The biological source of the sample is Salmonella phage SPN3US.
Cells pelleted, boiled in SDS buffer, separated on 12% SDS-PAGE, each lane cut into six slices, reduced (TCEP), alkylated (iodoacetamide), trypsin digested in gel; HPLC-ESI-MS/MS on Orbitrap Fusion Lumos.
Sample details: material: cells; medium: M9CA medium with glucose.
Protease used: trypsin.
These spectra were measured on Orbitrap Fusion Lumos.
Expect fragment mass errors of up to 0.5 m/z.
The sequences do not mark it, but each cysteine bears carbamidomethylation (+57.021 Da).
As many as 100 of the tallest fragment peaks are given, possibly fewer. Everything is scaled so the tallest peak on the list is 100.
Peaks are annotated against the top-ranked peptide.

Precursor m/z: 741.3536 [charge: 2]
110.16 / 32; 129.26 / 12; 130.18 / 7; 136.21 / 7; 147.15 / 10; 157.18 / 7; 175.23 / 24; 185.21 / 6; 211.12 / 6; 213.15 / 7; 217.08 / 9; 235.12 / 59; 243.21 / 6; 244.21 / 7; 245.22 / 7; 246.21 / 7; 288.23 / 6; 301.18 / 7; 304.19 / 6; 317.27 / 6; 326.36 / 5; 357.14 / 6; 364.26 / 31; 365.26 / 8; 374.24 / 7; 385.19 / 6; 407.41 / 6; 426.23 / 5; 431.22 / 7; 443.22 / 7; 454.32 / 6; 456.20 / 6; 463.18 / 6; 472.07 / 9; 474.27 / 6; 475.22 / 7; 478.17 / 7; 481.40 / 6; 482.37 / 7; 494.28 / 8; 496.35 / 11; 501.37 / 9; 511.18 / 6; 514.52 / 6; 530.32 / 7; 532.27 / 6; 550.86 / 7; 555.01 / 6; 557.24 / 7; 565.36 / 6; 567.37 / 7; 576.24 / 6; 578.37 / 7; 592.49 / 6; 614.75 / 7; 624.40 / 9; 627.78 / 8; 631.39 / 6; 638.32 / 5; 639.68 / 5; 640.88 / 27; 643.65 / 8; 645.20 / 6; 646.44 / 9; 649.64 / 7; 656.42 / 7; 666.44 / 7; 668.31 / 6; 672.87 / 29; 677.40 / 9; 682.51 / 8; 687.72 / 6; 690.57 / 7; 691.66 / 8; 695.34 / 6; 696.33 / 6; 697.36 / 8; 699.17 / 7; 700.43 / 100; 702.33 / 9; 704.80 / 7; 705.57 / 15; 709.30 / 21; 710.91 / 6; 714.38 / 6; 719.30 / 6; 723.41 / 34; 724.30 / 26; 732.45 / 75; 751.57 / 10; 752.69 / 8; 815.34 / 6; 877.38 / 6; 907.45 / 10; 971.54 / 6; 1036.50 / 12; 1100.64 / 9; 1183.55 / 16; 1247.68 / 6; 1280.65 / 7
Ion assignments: 175.23 -> y1, 304.19 -> y2, 565.36 -> y4, 702.33 -> y5, 815.34 -> y6, 971.54 -> y8, 1100.64 -> y9, 1247.68 -> y10, 624.40 -> y10++, 672.87 -> y11++, 235.12 -> b2, 511.18 -> b4, 157.18 -> y1-H2O, 217.08 -> b2-H2O, 364.26 -> b3-H2O, 732.45 -> parent-H2O++, 365.26 -> b3-H2O iso1
Best candidate: HPFEGVLHNM[Oxidation]ER 0.99
Modifications: oxidation on M10
Formula: C64H96N20O19S
Backbone bonds with an ion: 9 of 11
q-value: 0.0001
Precursor neutral mass: 1480.693 Da
Stretches of unproven order: G5-V6, N9-M10